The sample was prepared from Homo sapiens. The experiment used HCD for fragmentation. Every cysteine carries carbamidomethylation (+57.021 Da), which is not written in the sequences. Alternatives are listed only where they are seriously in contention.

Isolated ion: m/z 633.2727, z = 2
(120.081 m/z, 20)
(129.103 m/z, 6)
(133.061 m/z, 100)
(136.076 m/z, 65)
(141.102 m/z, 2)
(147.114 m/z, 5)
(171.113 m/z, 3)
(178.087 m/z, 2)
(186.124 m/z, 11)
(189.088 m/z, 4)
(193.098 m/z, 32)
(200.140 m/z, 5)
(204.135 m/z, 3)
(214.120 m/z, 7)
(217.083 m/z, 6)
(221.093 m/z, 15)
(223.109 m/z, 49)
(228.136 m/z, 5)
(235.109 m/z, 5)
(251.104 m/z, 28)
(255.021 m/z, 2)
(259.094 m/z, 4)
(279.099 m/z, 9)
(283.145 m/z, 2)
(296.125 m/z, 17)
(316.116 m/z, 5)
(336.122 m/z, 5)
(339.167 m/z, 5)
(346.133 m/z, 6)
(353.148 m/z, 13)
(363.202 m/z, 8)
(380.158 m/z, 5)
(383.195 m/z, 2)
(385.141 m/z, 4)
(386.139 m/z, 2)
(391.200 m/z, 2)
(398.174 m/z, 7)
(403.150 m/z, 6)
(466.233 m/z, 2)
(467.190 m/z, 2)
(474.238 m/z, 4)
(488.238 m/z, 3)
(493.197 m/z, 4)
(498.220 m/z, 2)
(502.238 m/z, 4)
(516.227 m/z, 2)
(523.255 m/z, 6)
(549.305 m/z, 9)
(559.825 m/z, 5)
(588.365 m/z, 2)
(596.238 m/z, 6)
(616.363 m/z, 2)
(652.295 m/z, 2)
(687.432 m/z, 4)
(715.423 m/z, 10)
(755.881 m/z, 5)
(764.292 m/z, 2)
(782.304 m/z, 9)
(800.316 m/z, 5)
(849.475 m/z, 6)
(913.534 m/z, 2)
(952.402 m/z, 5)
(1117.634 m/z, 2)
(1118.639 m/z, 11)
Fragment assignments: y1 133.061, y2 296.125, y3 353.148, y4 466.233, y5 523.255, y6 652.295, b2 251.104, b3 398.174, b7 800.316, y2-NH3 279.099, y3-NH3 336.122, b4-H2O 467.190, b5-H2O 596.238, b7-H2O 782.304, b9-H2O 952.402, a2 223.109, int. GI 171.113, int. SE-CO 189.088, int. GY-CO 193.098, int. SE 217.083, int. GY 221.093, int. GIG 228.136, int. FS 235.109, int. EE 259.094, int. EEG 316.116, int. GIGY 391.200, int. SEEG 403.150, int. FSEE 493.197, imm(F) 120.081, imm(Y) 136.076
Plausible peptides:
1. SYFSEEGIGYN, 99%
Theoretical neutral mass: 1264.5248 Da; Matched intensity: 74%; Cleavages seen: 8 of 10; Organism: Homo sapiens; Neutral mass: 1264.531 Da; Order not fixed by the main ion series: S1-Y2, S4-E5